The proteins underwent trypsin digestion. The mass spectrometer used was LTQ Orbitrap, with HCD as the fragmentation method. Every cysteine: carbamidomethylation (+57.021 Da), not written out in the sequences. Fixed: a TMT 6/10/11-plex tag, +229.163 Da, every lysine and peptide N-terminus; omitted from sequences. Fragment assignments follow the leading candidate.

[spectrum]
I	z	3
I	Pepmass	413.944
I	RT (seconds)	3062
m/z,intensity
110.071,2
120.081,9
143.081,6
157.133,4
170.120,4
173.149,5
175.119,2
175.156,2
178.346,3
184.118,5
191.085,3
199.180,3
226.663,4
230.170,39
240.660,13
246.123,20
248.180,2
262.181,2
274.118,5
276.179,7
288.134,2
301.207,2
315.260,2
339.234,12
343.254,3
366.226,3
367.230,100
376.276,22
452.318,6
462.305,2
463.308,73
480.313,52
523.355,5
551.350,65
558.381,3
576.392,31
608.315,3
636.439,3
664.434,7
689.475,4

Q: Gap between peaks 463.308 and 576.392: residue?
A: A residue mass of 113.084, that of leucine or isoleucine (L/I), matches the observed gap of 113.084.

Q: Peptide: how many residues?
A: Residues: 7.

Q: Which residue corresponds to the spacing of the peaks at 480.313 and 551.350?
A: The peaks are 71.037 apart, matching alanine (A) with residue mass 71.037.

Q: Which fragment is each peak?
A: y1 +K (376.276), y2 +S (463.308), y3 +L (576.392), y4 +I (689.475), b1 +H (367.230), b1²⁺ (184.118), b2 +L (480.313), b2²⁺ (240.660), b3 +A (551.350), b3²⁺ (276.179), b4 +I (664.434), y3-H2O (558.381), b2-H2O (462.305), a1 (339.234), a2 (452.318), a3 (523.355), a4 (636.439), H immonium (110.071), cleaved tag (230.170)

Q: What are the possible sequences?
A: HLAILSK
Assignment confidence: 99%

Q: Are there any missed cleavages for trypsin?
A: No, none.